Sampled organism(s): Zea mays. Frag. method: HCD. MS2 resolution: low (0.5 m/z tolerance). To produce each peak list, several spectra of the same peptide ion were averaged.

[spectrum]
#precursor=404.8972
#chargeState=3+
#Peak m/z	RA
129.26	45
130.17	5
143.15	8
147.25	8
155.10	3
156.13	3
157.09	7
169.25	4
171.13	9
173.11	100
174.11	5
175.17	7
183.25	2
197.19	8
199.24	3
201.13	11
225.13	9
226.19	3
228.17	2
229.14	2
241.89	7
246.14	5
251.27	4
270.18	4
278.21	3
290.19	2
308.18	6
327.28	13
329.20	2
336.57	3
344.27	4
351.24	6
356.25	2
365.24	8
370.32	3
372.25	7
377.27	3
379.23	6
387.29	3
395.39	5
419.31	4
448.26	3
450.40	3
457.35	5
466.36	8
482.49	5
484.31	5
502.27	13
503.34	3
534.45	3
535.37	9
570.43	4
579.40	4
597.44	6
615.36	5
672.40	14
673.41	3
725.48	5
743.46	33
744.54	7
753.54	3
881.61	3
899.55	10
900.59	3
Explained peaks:
- y1 +K, 147.25
- y2 +M, 278.21
- y3 +S, 365.24
- y4 +H, 502.27
- y5 +L, 615.36
- y6 +G, 672.40
- y6³⁺, 225.13
- y7 +A, 743.46
- y7²⁺, 372.25
- y9 +GV, 899.55
- y9²⁺, 450.40
- b2 +SI, 201.13
- y1-H2O, 129.26
- y4-H2O, 484.31
- a2, 173.11
- y4 isotope, 503.34
- y6 isotope, 673.41
- y7 isotope, 744.54
- y9 isotope, 900.59
Proposed sequence: SILGVAGLHSMK
Confidence in the match: very high, 99%
Calculated mass: 1211.6696 Da
Share of listed intensity explained: 58%